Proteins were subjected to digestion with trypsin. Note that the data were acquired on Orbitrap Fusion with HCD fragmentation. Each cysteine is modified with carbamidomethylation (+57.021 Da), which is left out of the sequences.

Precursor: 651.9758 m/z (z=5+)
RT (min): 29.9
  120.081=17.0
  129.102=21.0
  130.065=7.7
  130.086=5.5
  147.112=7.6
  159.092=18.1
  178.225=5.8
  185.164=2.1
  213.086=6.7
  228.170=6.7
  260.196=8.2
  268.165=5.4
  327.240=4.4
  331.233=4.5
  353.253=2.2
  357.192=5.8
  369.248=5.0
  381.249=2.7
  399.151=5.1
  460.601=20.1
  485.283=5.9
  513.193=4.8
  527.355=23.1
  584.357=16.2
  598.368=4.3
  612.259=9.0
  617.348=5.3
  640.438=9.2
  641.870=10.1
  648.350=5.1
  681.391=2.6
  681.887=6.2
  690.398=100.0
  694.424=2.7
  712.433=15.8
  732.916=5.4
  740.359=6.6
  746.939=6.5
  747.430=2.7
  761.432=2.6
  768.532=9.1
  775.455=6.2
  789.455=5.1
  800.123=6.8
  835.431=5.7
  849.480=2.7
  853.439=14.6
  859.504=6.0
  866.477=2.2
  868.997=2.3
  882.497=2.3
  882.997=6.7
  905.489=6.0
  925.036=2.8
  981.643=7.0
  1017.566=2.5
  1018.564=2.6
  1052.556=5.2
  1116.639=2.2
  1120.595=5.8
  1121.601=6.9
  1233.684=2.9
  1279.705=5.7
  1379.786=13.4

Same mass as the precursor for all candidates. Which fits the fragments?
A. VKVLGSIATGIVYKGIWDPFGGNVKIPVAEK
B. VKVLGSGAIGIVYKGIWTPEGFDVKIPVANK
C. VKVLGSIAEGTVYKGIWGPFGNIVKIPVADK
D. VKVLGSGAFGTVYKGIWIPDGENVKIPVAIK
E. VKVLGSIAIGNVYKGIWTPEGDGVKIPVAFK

Option D.

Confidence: 99%
Peak labels: 690.40 = y13^2, 527.36 = y5, 129.10 = y1-H2O, 460.60 = y13^3, 159.09 = immonium W, 120.08 = immonium F, 584.36 = y11^2, 712.43 = b8, 1379.79 = y13, 641.87 = y12^2, 640.44 = y6, 768.53 = y7, 612.26 = internal-PDGENV, 260.20 = y2, 147.11 = y1, 981.64 = y9, 213.09 = internal-PD, 228.17 = b2, 746.94 = y14^2, 681.89 = y13-NH3^2, 859.50 = b9, 485.28 = internal-KGIW, 357.19 = internal-GIW, 1279.71 = b13, 130.09 = y1-NH3, 732.92 = b15^2, 268.17 = internal-PVA, 399.15 = internal-PDGE, 789.46 = b16^2, 513.19 = internal-PDGEN, 331.23 = y3, 327.24 = b3, 925.04 = y17^2, 381.25 = internal-IPVA, 694.42 = b8-H2O, 1018.56 = b11 iso1, 681.39 = y13-H2O^2, 1017.57 = b11, 882.50 = b17^2, 1116.64 = b12